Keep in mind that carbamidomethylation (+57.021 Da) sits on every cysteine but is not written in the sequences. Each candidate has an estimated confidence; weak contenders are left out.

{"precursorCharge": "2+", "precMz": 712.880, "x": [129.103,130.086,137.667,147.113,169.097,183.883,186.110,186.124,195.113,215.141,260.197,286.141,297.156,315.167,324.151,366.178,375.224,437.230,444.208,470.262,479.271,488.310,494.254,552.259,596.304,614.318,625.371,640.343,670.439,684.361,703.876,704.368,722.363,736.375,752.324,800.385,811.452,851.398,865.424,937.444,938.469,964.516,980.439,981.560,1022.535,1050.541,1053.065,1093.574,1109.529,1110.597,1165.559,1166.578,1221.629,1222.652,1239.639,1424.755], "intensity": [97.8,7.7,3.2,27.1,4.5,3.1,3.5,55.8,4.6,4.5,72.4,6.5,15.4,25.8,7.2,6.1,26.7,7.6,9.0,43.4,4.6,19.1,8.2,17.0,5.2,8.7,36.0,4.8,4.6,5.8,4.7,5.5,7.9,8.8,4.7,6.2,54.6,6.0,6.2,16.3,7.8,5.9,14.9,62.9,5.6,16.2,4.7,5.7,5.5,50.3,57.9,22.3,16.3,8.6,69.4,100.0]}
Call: GKEEGIWHIDLK
How sure: 0.99
Modified residues: none
Elemental formula: C65H101N17O19
Backbone bonds with an ion: 10 of 11
Source protein: Hydroxysteroid dehydrogenase-like protein 2 (LOC113494723, A0A7E5VKX6)
Precursor neutral mass: 1423.745 Da
Order not shown by the fragments: G5-I6
Peak identities: 129.103: y1-H2O+; 130.086: y1-NH3+; 147.113: y1+; 169.097: b2-NH3+; 186.124: b2+; 260.197: y2+; 297.156: b3-H2O+; 315.167: b3+; 366.178: int HID; 375.224: y3+; 437.230: int IWH; 444.208: b4+; 488.310: y4+; 494.254: int GIWH; 552.259: int WHID; 596.304: b6-H2O+; 614.318: b6+; 625.371: y5+; 684.361: y11++; 703.876: parent-H2O++; 704.368: parent-NH3++; 800.385: b7+; 811.452: y6+; 937.444: b8+; 964.516: y8-NH3+; 981.560: y8+; 1050.541: b9+; 1093.574: y9-NH3+; 1110.597: y9+; 1165.559: b10+; 1221.629: y10-H2O+; 1239.639: y10+; 1424.755: parent+

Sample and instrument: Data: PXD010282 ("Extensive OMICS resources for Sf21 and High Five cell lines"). Organisms in this study: Spodoptera frugiperda and Trichoplusia ni. The sample: strain: High Five; material: cells; extract: tryptic peptides, high pH reversed-phase prefractionated; method: MaxQuant Andromeda peak list, HCD FTMS. The proteins underwent trypsin digestion. Fragment m/z values are singly charged equivalents where a charge could be assigned, and as recorded otherwise.